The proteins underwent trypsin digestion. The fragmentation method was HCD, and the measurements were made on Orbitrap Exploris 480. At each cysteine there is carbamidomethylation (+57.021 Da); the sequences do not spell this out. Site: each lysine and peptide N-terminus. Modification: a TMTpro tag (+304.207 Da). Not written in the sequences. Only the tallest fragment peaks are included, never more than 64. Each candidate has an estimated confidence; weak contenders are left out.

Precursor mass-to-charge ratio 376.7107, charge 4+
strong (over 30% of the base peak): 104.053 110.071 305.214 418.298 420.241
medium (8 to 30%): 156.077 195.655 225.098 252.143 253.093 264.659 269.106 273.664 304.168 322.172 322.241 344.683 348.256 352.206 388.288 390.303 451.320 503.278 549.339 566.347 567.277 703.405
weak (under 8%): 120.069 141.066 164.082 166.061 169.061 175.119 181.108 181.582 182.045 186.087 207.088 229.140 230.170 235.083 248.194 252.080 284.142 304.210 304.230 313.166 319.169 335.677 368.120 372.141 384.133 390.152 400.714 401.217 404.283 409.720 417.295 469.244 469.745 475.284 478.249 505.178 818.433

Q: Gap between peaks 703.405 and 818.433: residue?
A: They sit 115.028 apart, and that matches asparagine (N) with deamidation (residue mass 115.027).

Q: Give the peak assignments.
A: {"y1 +K": 451.320, "y2 +D": 566.347, "y3 +H": 703.405, "y3^2+": 352.206, "y4 +N(deam)": 818.433, "y4^2+": 409.720, "y5^2+ +H": 478.249, "y5^3+": 319.169, "b1 +I": 418.298, "b2 +M": 549.339, "b4^2+ +HN(deam)": 401.217, "b5^2+ +H": 469.745, "y4-18^2+": 400.714, "y5-18^2+": 469.244, "a1": 390.303, "int. HN(deam)-28": 225.098, "int. HN(deam)": 253.093, "int. MH": 269.106, "int. N(deam)HD": 368.120, "int. MHN(deam)": 384.133, "int. HN(deam)H": 390.152, "int. HN(deam)HD": 505.178, "imm(M)": 104.053, "imm(H)": 110.071, "tag ion": 305.214}

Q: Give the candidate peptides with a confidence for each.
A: IMHN(deam)HDK (prob. 99%)

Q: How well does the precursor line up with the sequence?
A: From the calculated m/z, 376.7113, an error of -1.6 ppm follows.

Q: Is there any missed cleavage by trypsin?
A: No missed cleavages.

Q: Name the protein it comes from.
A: Phosphatidylinositol 3-kinase regulatory subunit alpha (Pik3r1, P26450), residues 524 to 530.